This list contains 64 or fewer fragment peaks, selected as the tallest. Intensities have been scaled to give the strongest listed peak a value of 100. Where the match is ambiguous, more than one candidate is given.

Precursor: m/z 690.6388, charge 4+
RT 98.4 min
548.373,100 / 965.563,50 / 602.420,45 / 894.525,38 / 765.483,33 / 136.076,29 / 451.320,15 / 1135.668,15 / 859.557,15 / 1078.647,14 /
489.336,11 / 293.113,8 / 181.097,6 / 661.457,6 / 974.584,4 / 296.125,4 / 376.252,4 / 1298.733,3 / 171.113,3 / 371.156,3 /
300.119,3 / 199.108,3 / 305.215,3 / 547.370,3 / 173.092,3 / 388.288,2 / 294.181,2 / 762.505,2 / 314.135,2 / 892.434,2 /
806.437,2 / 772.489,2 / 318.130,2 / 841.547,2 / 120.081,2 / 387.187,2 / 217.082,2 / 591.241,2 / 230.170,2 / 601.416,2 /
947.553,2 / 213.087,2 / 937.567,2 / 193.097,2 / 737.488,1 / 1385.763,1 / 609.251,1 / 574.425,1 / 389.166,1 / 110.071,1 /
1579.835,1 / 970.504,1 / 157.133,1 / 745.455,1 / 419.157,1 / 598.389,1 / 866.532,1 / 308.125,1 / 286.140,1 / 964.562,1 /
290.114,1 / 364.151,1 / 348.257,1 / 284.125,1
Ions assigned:
  451.320 y1 +K(+304.21)
  548.373 y2 +P
  661.457 y3 +L
  762.505 y4 +T
  859.557 y5 +P
  974.584 y6 +D
  376.252 b1 +(+304.21)-A
  489.336 b2 +L
  602.420 b3 +L
  765.483 b4 +Y
  894.525 b5 +E
  965.563 b6 +A
  1078.647 b7 +I
  1135.668 b8 +G
  1298.733 b9 +Y
  1385.763 b10 +S
  841.547 y5-H2O
  947.553 b6-H2O
  348.257 a1
  574.425 a3
  737.488 a4
  866.532 a5
  937.567 a6
  171.113 int. IG
  173.092 int. TA
  181.097 int. PT-H2O
  199.108 int. PT
  213.087 int. DP
  217.082 int. SE
  286.140 int. AVD
  290.114 int. GYS-H2O
  293.113 int. YE
  296.125 int. DPT-H2O
  300.119 int. SET-H2O
  308.125 int. GYS
  314.135 int. DPT
  318.130 int. SET
  364.151 int. YEA
  387.187 int. TAVD
  389.166 int. SETA
  136.076 imm Y
  305.215 cleaved tag
First choice: (+304.21)-ALLYEAIGYSETAVDPTLPK(+304.21)
P(correct): 0.99
Molecular formula: C115[13C]14H205N23[15N]4O38; Precursor error: -1.0 ppm; Matched intensity: 92%; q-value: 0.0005; Neutral mass: 2758.526 Da

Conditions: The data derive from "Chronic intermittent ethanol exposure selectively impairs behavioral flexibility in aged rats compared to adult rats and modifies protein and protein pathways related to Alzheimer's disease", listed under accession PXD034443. Species: Rattus norvegicus. Recorded for this sample: material: hippocampus; time: aged (70 weeks old at start); tmt mix: ethanol gavage and water gavage rats; fraction: 6. Enzyme used for proteolysis: trypsin. What were the spectra measured on? Q Exactive HF.